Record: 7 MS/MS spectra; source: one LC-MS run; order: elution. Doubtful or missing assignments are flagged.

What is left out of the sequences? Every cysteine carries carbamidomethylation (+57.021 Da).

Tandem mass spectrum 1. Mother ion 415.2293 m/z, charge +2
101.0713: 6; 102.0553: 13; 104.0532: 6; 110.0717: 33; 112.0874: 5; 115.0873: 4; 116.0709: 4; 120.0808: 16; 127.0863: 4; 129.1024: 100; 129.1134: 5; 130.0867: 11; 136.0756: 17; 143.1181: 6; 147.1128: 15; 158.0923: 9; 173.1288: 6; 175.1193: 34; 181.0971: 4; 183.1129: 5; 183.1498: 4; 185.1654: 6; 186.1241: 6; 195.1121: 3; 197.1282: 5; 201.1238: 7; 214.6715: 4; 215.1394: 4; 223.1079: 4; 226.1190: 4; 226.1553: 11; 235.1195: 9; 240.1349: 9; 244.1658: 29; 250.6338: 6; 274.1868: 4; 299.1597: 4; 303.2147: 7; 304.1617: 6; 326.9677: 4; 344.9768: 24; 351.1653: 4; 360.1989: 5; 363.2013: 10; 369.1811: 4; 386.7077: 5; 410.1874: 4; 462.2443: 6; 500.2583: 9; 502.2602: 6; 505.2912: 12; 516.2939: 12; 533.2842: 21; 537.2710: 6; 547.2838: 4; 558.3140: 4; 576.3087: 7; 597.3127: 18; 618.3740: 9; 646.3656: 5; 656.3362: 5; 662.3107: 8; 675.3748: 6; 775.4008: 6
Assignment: no reliable match

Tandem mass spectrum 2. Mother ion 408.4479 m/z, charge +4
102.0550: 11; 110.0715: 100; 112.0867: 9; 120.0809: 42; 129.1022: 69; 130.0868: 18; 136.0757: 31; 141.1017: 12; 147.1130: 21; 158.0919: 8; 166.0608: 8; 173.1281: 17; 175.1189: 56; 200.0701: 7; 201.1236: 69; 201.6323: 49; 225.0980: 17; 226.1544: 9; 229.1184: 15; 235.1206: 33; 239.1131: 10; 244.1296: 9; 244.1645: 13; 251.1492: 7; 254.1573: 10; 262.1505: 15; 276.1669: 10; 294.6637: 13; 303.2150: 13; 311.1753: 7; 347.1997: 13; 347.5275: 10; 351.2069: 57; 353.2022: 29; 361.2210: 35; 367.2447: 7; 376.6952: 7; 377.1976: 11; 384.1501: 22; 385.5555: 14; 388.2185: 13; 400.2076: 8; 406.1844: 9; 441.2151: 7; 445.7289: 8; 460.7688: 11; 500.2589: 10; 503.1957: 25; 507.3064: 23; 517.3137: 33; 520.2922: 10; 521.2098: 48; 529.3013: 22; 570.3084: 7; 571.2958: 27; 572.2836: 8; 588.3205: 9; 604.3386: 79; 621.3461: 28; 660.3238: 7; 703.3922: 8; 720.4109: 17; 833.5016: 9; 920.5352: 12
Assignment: NFNLHDHHVEGPSK - 80%
Peaks accounted for:
102.0550: 11 immonium E; 110.0715: 100 immonium H; 112.0867: 9 unknown; 120.0809: 42 immonium F; 129.1022: 69 y1-H2O; 130.0868: 18 y1-NH3; 136.0757: 31 unknown; 141.1017: 12 unknown; 147.1130: 21 y1; 158.0919: 8 unknown; 166.0608: 8 unknown; 173.1281: 17 unknown; 175.1189: 56 unknown; 200.0701: 7 unknown; 201.1236: 69 unknown; 201.6323: 49 unknown; 225.0980: 17 unknown; 226.1544: 9 unknown; 229.1184: 15 unknown; 235.1206: 33 unknown; 239.1131: 10 unknown; 244.1296: 9 unknown; 244.1645: 13 unknown; 251.1492: 7 unknown; 254.1573: 10 unknown; 262.1505: 15 unknown; 276.1669: 10 unknown; 294.6637: 13 unknown; 303.2150: 13 unknown; 311.1753: 7 unknown; 347.1997: 13 unknown; 347.5275: 10 unknown; 351.2069: 57 unknown; 353.2022: 29 unknown; 361.2210: 35 unknown; 367.2447: 7 unknown; 376.6952: 7 unknown; 377.1976: 11 y7²⁺; 384.1501: 22 unknown; 385.5555: 14 unknown; 388.2185: 13 y4; 400.2076: 8 unknown; 406.1844: 9 unknown; 441.2151: 7 unknown; 445.7289: 8 y8²⁺; 460.7688: 11 unknown; 500.2589: 10 unknown; 503.1957: 25 unknown; 507.3064: 23 unknown; 517.3137: 33 unknown; 520.2922: 10 unknown; 521.2098: 48 unknown; 529.3013: 22 unknown; 570.3084: 7 unknown; 571.2958: 27 unknown; 572.2836: 8 unknown; 588.3205: 9 unknown; 604.3386: 79 unknown; 621.3461: 28 unknown; 660.3238: 7 unknown; 703.3922: 8 unknown; 720.4109: 17 unknown; 833.5016: 9 unknown; 920.5352: 12 unknown

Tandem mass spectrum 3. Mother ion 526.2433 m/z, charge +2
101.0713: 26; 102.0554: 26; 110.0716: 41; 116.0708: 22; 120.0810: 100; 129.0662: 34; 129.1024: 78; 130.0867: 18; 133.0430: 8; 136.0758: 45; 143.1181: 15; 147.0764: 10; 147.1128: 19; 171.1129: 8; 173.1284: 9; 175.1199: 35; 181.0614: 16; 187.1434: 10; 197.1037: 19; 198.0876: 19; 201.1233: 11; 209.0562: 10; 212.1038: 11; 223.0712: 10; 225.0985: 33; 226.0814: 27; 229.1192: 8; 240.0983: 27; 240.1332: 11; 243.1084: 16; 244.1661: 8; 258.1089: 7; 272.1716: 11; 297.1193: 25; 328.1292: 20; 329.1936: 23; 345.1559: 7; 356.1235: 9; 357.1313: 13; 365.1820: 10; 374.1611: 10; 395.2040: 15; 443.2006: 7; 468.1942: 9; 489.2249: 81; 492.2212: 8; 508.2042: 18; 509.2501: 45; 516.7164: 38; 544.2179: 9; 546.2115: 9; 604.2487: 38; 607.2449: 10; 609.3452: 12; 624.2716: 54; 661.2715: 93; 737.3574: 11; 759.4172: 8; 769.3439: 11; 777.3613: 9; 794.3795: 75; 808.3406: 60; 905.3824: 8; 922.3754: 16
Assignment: EQGLDNGYR - 98%
Peaks accounted for:
101.0713: 26 immonium Q; 102.0554: 26 a1; 110.0716: 41 unknown; 116.0708: 22 unknown; 120.0810: 100 unknown; 129.0662: 34 unknown; 129.1024: 78 unknown; 130.0867: 18 unknown; 133.0430: 8 unknown; 136.0758: 45 immonium Y; 143.1181: 15 unknown; 147.0764: 10 unknown; 147.1128: 19 unknown; 171.1129: 8 unknown; 173.1284: 9 unknown; 175.1199: 35 y1; 181.0614: 16 unknown; 187.1434: 10 unknown; 197.1037: 19 unknown; 198.0876: 19 unknown; 201.1233: 11 unknown; 209.0562: 10 unknown; 212.1038: 11 unknown; 223.0712: 10 unknown; 225.0985: 33 unknown; 226.0814: 27 unknown; 229.1192: 8 unknown; 240.0983: 27 b2-H2O; 240.1332: 11 unknown; 243.1084: 16 unknown; 244.1661: 8 unknown; 258.1089: 7 b2; 272.1716: 11 unknown; 297.1193: 25 b3-H2O; 328.1292: 20 unknown; 329.1936: 23 unknown; 345.1559: 7 unknown; 356.1235: 9 unknown; 357.1313: 13 unknown; 365.1820: 10 unknown; 374.1611: 10 unknown; 395.2040: 15 y3; 443.2006: 7 unknown; 468.1942: 9 unknown; 489.2249: 81 unknown; 492.2212: 8 y4-NH3; 508.2042: 18 unknown; 509.2501: 45 y4; 516.7164: 38 unknown; 544.2179: 9 unknown; 546.2115: 9 unknown; 604.2487: 38 unknown; 607.2449: 10 y5-NH3; 609.3452: 12 unknown; 624.2716: 54 y5; 661.2715: 93 unknown; 737.3574: 11 y6; 759.4172: 8 unknown; 769.3439: 11 unknown; 777.3613: 9 unknown; 794.3795: 75 y7; 808.3406: 60 unknown; 905.3824: 8 unknown; 922.3754: 16 unknown

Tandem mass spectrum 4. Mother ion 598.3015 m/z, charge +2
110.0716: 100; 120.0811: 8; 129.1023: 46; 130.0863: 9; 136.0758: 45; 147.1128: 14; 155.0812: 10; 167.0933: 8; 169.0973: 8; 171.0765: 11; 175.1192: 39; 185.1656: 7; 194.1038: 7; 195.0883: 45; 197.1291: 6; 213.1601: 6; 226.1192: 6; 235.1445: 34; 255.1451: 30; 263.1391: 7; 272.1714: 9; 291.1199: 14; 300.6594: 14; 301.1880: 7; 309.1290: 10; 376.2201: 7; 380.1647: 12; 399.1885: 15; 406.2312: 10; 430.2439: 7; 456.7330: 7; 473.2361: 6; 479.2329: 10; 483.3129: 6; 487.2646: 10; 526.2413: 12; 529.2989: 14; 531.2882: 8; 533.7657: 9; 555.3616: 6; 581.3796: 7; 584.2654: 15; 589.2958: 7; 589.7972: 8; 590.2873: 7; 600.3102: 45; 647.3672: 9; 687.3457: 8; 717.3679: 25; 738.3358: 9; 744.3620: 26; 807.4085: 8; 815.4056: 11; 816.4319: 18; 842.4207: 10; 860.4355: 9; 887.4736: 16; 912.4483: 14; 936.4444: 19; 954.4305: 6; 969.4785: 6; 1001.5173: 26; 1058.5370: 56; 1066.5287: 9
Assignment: unassigned

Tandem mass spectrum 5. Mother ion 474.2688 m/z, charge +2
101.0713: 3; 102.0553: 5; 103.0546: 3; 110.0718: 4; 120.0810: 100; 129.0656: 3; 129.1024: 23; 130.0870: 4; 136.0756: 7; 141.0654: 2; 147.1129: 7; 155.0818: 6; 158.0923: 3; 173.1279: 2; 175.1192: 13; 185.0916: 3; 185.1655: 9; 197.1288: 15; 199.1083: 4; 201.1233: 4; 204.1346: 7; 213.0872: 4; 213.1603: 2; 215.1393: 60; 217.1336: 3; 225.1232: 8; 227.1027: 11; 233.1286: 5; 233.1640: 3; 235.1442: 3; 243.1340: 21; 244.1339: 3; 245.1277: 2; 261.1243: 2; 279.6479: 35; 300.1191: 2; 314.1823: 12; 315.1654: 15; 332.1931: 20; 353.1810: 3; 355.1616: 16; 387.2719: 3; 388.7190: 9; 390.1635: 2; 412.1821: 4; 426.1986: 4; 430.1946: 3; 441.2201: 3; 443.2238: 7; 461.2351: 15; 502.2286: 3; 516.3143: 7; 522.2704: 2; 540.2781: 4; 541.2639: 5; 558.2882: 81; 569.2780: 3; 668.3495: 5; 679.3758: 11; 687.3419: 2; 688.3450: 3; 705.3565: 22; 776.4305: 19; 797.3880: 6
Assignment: unassigned

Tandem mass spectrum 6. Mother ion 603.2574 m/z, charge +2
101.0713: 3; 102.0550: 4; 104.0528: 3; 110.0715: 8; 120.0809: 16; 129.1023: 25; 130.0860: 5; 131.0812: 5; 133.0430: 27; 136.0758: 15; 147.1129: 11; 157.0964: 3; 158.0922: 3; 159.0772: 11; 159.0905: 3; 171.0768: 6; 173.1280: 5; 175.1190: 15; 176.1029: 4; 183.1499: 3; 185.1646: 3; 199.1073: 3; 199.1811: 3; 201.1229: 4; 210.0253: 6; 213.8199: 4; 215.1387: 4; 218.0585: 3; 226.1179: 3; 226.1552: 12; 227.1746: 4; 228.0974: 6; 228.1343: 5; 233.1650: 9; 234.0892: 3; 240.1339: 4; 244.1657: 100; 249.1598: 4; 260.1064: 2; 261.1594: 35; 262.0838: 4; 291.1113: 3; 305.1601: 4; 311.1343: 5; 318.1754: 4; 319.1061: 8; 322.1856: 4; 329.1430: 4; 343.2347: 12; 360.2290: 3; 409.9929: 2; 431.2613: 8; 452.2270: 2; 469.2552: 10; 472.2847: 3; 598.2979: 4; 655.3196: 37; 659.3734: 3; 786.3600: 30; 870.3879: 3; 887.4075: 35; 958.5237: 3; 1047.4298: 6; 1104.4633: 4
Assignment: none found

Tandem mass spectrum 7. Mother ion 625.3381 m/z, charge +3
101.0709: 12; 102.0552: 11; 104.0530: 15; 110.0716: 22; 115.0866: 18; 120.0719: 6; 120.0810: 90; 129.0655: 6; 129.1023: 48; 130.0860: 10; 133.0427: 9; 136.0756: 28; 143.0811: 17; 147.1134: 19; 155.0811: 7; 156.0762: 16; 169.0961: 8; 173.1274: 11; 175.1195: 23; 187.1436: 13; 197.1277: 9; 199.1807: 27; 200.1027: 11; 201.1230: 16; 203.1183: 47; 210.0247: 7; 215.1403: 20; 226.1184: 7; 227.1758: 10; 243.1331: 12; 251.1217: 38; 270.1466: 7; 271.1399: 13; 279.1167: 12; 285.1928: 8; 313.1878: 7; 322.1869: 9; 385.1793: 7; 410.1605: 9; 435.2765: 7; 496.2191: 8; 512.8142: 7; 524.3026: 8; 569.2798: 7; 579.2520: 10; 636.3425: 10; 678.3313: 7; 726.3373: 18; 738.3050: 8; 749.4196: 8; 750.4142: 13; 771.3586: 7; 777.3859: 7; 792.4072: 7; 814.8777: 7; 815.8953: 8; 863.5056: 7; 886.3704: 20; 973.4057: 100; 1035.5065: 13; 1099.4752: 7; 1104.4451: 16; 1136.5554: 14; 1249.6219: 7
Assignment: AAAGALAVLTADSDIVCKK - 85%
Peaks accounted for:
101.0709: 12 unknown; 102.0552: 11 unknown; 104.0530: 15 unknown; 110.0716: 22 unknown; 115.0866: 18 a2; 120.0719: 6 unknown; 120.0810: 90 unknown; 129.0655: 6 unknown; 129.1023: 48 y1-H2O; 130.0860: 10 y1-NH3; 133.0427: 9 immonium C(cam); 136.0756: 28 unknown; 143.0811: 17 b2; 147.1134: 19 y1; 155.0811: 7 unknown; 156.0762: 16 unknown; 169.0961: 8 unknown; 173.1274: 11 unknown; 175.1195: 23 unknown; 187.1436: 13 unknown; 197.1277: 9 unknown; 199.1807: 27 unknown; 200.1027: 11 unknown; 201.1230: 16 unknown; 203.1183: 47 unknown; 210.0247: 7 unknown; 215.1403: 20 unknown; 226.1184: 7 unknown; 227.1758: 10 unknown; 243.1331: 12 unknown; 251.1217: 38 unknown; 270.1466: 7 unknown; 271.1399: 13 b4; 279.1167: 12 unknown; 285.1928: 8 unknown; 313.1878: 7 unknown; 322.1869: 9 unknown; 385.1793: 7 unknown; 410.1605: 9 unknown; 435.2765: 7 unknown; 496.2191: 8 unknown; 512.8142: 7 unknown; 524.3026: 8 unknown; 569.2798: 7 unknown; 579.2520: 10 unknown; 636.3425: 10 unknown; 678.3313: 7 unknown; 726.3373: 18 unknown; 738.3050: 8 unknown; 749.4196: 8 unknown; 750.4142: 13 unknown; 771.3586: 7 unknown; 777.3859: 7 unknown; 792.4072: 7 unknown; 814.8777: 7 unknown; 815.8953: 8 unknown; 863.5056: 7 unknown; 886.3704: 20 unknown; 973.4057: 100 unknown; 1035.5065: 13 y9; 1099.4752: 7 unknown; 1104.4451: 16 unknown; 1136.5554: 14 y10; 1249.6219: 7 y11

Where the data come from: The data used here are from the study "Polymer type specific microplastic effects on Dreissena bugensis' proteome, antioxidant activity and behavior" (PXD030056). This sample is of Dreissena rostriformis bugensis origin. Recorded for this sample: material: digestive gland. Digestion: trypsin. Instrument for these spectra: Q Exactive HF-X.